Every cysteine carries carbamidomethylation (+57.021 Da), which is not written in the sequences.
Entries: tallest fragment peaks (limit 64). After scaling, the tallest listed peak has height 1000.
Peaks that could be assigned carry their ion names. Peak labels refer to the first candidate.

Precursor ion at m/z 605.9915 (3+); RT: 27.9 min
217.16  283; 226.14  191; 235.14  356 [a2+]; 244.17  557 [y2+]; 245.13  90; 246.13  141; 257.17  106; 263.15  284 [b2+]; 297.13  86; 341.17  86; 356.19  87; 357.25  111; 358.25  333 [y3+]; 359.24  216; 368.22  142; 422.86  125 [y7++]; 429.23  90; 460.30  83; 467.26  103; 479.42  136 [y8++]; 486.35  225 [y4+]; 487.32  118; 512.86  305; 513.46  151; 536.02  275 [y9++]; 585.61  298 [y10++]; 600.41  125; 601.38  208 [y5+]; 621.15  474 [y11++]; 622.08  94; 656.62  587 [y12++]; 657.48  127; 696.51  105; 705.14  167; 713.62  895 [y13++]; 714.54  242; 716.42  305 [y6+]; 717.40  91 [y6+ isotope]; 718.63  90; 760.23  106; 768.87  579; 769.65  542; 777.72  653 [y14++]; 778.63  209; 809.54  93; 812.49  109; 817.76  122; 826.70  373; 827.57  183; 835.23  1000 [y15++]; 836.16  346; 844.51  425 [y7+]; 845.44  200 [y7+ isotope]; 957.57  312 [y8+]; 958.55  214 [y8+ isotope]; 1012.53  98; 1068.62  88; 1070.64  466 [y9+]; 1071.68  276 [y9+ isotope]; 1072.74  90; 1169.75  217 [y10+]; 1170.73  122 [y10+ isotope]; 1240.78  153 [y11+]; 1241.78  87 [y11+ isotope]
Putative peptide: FDQNAAVLIKDDKNPK
Estimated probability: 0.99
PTMs: none; Chemical formula: C80H130N22O26; Theoretical neutral mass: 1814.9527 Da; Error: +0.0 ppm; Share of listed intensity explained: 60%; Bonds covered: 14 of 15; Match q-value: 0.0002; Observed mass: 1814.953 Da

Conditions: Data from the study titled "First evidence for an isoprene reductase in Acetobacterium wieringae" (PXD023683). The sample: organism: enrichment culture (Acetobacterium wieringae and Comamonas sp.); material: cells; medium: H2/bicarbonate minimal medium; treatment: isoprene; time: 10 days. The proteins had been digested by trypsin. Spectra from Orbitrap Fusion Lumos, fragmentation method HCD. Fragment m/z values are accurate only to about 0.5.